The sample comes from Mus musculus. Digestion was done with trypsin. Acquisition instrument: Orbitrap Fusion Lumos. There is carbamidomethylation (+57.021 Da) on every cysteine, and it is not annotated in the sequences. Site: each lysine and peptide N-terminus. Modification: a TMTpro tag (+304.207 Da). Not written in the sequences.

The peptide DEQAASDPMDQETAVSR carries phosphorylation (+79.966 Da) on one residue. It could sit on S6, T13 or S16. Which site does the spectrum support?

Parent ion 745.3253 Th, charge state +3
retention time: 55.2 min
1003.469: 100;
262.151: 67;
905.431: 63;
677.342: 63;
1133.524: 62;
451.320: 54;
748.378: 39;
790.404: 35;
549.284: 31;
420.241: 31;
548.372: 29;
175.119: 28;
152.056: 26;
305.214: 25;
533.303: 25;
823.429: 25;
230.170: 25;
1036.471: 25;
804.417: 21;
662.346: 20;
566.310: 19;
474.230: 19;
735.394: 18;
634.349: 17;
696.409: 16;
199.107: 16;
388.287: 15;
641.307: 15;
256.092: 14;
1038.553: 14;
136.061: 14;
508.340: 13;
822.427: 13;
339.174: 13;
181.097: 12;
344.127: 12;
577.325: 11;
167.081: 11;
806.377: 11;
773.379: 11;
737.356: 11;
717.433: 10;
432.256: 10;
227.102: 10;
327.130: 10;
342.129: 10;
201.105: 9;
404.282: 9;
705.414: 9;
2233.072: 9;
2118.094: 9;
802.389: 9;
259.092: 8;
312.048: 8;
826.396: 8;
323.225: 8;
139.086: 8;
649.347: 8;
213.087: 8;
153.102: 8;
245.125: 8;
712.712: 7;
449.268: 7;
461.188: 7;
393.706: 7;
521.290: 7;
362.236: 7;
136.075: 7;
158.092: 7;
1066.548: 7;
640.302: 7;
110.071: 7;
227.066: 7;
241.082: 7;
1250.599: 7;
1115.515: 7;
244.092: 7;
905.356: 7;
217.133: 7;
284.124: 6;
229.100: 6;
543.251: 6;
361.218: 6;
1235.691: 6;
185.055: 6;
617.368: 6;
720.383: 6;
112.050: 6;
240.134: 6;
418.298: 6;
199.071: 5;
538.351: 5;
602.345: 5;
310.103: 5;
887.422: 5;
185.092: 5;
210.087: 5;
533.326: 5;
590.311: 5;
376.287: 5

Checked against y7 at 790.404, y8 at 905.431 and y10 at 1133.524: S6 fits, no fit for T13. A fit to y2 at 262.151, y8 at 905.431 and y10 at 1133.524 is obtained with S6 and not with S16. So it is S6: DEQAAS(ph)DPMDQETAVSR.

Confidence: 99%
Labelled peaks:
1003.469: b7-H3PO4
262.151: y2
905.431: y8
677.342: b3
1133.524: y10
748.378: b4
790.404: y7
549.284: b2
420.241: b1
175.119: y1
305.214: intact tag
533.303: y5
1036.471: y9
662.346: y6
344.127: DPM internal
773.379: y7-NH3
432.256: y4
201.105: PM-CO internal
802.389: b5-NH3
649.347: a3
213.087: DP internal
245.125: y2-NH3
521.290: a2
158.092: y1-NH3
1115.515: y10-H2O
244.092: DQ internal
229.100: PM internal
361.218: y3
720.383: a4
887.422: y8-H2O
185.092: DP-CO internal